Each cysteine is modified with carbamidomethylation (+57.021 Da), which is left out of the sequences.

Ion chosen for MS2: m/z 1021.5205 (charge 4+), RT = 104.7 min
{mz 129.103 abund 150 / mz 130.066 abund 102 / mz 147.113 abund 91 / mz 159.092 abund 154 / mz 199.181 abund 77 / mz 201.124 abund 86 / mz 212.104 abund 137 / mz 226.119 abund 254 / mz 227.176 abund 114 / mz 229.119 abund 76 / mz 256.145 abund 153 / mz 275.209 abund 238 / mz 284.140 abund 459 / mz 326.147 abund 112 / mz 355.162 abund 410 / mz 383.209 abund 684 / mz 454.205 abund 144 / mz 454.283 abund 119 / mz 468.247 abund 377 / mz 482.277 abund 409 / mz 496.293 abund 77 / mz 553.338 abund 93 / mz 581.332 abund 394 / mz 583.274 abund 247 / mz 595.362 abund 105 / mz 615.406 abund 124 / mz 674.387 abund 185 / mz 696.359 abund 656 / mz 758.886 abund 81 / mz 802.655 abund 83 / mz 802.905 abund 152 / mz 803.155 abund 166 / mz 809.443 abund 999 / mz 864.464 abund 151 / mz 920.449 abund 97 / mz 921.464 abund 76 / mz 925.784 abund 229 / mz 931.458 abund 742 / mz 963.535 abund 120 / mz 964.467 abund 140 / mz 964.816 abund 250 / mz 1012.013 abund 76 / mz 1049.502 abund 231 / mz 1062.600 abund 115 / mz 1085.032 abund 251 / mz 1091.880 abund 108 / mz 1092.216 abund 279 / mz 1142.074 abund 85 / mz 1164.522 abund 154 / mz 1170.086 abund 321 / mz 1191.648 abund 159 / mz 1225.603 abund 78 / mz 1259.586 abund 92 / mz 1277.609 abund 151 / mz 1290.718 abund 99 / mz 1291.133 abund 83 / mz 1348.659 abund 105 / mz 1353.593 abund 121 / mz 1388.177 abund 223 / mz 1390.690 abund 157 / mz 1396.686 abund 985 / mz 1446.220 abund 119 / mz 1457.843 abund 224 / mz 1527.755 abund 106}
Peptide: LDPQELLPWVVPNNQGIAQEEALHLIDEMDLNGDKK picked at isotope +1 - 90%
Chemical formula: C180H285N47O59S
Share of listed intensity explained: 80%
From protein: Reticulocalbin-2 (RCN2, Q14257)
Location: 247-282
Species: Homo sapiens
Fragment ions: y1-18 (129.10), y1 (147.11), immonium W (159.09), internal LL-28 (199.18), a2 (201.12), internal PN (212.10), internal PQ (226.12), internal LL (227.18), b2 (229.12), internal PW-28 (256.15), y2 (275.21), internal PW (284.14), internal PNN (326.15), internal PQE (355.16), internal PWV (383.21), internal PNNQ (454.21), internal PQEL (468.25), internal PWVV (482.28), internal LPWV (496.29), internal PQELL (581.33), b5 (583.27), y6 (674.39), b6 (696.36), b7 (809.44), y8 (920.45), y25(3+) (931.46), y9 (1049.50), y19(2+) (1085.03), y29(3+) (1091.88), y29(3+) isotope (1092.22), y10 (1164.52), y21(2+) (1170.09), b10 (1191.65), y22-17(2+) (1225.60), y11 (1277.61), b11 (1290.72), y23(2+) (1291.13), y25-17(2+) (1388.18), y12 (1390.69), y25(2+) (1396.69), y26(2+) (1446.22), y13 (1527.76)

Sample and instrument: Sample origin: Homo sapiens. Cleaved with trypsin. MS2 fragmentation method: HCD.